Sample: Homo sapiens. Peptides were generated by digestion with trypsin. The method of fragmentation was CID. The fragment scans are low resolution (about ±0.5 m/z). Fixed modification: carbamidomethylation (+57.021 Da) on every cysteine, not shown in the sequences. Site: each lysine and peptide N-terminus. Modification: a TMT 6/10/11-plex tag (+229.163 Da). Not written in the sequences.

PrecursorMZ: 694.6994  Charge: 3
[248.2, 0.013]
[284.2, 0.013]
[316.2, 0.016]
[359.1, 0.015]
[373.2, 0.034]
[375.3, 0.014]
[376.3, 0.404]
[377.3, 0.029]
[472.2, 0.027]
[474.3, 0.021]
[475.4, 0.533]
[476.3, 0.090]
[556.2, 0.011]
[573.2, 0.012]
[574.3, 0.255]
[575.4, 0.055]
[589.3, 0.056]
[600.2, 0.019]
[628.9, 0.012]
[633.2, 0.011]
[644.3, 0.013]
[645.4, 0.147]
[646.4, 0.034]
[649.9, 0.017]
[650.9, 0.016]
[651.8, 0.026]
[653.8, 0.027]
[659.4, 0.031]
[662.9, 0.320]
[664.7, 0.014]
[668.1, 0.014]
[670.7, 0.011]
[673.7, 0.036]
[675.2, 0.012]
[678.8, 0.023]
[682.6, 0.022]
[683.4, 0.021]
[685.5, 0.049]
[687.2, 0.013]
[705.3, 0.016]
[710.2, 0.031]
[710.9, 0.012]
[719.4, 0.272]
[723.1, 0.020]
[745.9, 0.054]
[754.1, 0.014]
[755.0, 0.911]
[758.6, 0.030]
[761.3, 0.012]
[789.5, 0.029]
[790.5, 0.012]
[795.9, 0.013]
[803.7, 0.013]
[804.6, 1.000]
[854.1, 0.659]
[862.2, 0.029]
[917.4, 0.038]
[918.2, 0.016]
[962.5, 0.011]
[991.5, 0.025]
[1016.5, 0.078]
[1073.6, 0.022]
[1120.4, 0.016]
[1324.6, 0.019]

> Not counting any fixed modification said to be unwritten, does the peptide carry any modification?
Yes; oxidation on M10.

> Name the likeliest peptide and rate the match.
EMSGDLEEGM[+15.9949]LAVVK (99%)

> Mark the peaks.
y1 at 376.3, y1 M+1 at 377.3, b2-H2O at 472.2, y2 at 475.4, y2 M+1 at 476.3, y3 at 574.3, y3 M+1 at 575.4, b9 2+ at 589.3, y4 at 645.4, y4 M+1 at 646.4, b10-H2O 2+ at 653.8, b10 2+ at 662.9, b11-H2O 2+ at 710.2, b11 2+ at 719.4, b12-H2O 2+ at 745.9, b12 2+ at 755.0, y5 at 758.6, b13 2+ at 804.6, b14 2+ at 854.1, b7 at 991.5, y8-H2O at 1073.6

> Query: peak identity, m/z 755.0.
Peak m/z 755.0 -> b12 2+: the first 12 residues (EMSGDLEEGMLA), charge 2+.

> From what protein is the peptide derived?
Annexin A11 (ANXA11, P50995), residues 413 to 427.

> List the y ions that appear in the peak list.
y1, y2, y3, y4 and y5.